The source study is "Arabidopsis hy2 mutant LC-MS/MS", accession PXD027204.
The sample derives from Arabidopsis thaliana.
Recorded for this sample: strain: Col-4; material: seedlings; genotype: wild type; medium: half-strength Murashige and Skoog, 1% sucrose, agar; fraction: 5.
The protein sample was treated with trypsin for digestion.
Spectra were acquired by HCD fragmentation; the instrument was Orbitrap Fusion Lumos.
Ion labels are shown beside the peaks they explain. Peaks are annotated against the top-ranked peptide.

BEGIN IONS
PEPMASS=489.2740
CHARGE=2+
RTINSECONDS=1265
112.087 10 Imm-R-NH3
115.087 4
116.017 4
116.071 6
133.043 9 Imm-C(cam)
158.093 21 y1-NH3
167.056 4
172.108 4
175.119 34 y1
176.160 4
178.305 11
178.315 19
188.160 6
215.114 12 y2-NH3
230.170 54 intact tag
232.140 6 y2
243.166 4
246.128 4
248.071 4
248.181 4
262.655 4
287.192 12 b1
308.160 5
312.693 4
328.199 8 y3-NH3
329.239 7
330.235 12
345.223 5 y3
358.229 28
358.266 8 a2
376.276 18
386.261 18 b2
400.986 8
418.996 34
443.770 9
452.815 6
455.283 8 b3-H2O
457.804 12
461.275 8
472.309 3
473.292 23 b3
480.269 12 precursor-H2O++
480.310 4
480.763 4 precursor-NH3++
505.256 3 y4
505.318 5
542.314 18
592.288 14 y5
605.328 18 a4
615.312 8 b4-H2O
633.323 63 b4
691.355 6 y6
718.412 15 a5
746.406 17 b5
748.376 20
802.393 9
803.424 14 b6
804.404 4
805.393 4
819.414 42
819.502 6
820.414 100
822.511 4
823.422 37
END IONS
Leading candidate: (tmt)-GVSC(cam)LGR
Estimated probability: 0.99
Modifications: a TMT 6/10/11-plex tag on the N-terminus and carbamidomethylation on C4 | Formula: C37[13C]4H73N12[15N]O12S | Calculated monoisotopic mass: 976.5327 Da | Precursor error: +0.8 ppm | Matched intensity: 45% | Bond coverage: 6 of 6 | Observed mass: 976.533 Da | Order not fixed by the main ion series: none